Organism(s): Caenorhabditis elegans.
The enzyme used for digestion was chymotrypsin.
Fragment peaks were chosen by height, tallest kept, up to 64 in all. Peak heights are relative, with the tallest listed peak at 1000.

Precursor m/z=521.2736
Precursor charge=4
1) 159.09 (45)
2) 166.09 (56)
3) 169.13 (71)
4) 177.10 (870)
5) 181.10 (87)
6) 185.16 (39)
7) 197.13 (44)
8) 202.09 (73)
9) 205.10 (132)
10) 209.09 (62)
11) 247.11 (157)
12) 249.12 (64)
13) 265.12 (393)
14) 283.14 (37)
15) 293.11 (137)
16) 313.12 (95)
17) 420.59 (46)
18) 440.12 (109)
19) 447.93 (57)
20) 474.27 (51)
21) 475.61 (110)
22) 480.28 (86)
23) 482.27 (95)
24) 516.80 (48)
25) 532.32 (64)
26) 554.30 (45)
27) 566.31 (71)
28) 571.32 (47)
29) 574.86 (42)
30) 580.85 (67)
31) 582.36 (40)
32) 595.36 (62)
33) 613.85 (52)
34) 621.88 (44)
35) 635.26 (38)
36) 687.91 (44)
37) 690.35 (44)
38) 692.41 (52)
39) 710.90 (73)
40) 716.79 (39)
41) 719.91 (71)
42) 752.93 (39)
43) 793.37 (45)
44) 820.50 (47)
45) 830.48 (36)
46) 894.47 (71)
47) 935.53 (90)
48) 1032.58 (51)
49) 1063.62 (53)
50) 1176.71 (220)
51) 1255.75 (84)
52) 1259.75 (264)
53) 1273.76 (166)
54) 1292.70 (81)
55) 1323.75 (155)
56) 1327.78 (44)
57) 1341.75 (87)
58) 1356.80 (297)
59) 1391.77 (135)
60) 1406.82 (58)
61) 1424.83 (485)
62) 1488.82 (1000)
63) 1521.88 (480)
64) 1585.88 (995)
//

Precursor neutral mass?
The calculation (m/z − 1.00728) × 4 returns 2081.065 Da.

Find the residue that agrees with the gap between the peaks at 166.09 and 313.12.
Subtraction gives 147.03, which matches the residue mass of methionine (M) with oxidation (147.04).

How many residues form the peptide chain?
Length: 17 residues.

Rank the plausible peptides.
GFYEPPVERIPKDKLM(ox)F [high, 99%]

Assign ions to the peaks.
166.09	y1
177.10	a2
205.10	b2
249.12	y2-CH4SO
313.12	y2
482.27	internal PVER
554.30	y4
582.36	internal PKDKL
595.36	internal PVERI
692.41	internal PPVERI
894.47	y7
1292.70	y10
1327.78	y11-CH4SO
1391.77	y11
1424.83	y12-CH4SO
1488.82	y12
1521.88	y13-CH4SO
1585.88	y13

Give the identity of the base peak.
Peak m/z 1488.82 -> y12: the last 12 residues (PVERIPKDKLMF), charge 1+.

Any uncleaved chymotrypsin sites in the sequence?
3, namely after F2, Y3 and L15.